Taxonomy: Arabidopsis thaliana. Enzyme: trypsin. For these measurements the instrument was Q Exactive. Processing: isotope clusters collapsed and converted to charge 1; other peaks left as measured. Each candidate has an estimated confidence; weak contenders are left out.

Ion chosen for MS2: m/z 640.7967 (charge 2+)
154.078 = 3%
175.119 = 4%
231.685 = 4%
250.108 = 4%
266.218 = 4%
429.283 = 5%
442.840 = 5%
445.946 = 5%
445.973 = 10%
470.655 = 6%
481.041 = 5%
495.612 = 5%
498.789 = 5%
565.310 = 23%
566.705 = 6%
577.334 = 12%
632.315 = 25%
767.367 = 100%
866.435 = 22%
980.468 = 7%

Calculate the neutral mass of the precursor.
1279.579 Da, obtained as 2 × (m/z − 1.00728).

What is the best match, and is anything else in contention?
DANNVSDYVQR (confidence 99%)

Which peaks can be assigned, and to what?
y1 (175.119); y4 (565.310); y6 (767.367); y7 (866.435)

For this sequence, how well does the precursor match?
Computed m/z 640.7969, giving -0.3 ppm error.

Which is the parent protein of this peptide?
DENN domain and WD repeat-containing protein SCD1 (SCD1, Q8RXA7), residues 651 to 661; the same sequence is also encoded elsewhere (other genes: 1).

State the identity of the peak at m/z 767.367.
m/z 767.367 corresponds to y6, i.e. the last 6 residues (SDYVQR), charge 1+.

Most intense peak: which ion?
m/z 767.367 is labelled y6, which refers to the last 6 residues (SDYVQR), charge 1+.